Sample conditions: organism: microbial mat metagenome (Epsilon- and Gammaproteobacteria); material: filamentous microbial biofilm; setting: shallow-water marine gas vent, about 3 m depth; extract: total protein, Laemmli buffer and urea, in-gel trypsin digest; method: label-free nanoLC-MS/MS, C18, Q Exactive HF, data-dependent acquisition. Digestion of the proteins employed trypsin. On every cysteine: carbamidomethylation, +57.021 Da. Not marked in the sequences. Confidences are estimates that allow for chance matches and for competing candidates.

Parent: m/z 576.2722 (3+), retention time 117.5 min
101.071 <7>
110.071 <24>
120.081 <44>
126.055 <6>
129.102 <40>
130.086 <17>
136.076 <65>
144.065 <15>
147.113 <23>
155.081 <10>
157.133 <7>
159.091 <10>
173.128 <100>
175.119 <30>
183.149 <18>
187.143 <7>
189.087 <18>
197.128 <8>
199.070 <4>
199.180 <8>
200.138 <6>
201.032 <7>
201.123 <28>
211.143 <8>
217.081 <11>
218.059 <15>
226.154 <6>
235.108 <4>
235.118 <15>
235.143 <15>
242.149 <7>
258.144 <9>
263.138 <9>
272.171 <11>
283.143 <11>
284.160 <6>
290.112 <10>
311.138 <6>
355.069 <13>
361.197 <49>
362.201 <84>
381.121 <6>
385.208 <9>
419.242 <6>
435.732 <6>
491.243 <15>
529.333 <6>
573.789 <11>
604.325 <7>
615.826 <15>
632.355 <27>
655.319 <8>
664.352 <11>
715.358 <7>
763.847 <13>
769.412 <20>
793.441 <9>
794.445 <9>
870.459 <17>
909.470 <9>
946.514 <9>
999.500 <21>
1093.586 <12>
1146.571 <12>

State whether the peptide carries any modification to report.
None.

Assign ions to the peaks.
175.119 (y1); 419.242 (y3); 632.355 (y6); 769.412 (y7); 385.208 (y7^2); 870.459 (y8); 435.732 (y8^2); 999.500 (y9); 1146.571 (y10); 573.789 (y10^2); 655.319 (y11^2); 763.847 (y13^2); 201.123 (b2); 258.144 (b3); 173.128 (a2); 218.059 (internal GC); 283.143 (internal YF-CO); 311.138 (internal YF); 381.121 (internal GCY); 110.071 (immonium H); 120.081 (immonium F); 136.076 (immonium Y)

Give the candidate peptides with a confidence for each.
SLGCYFETHGGVMIR (secure)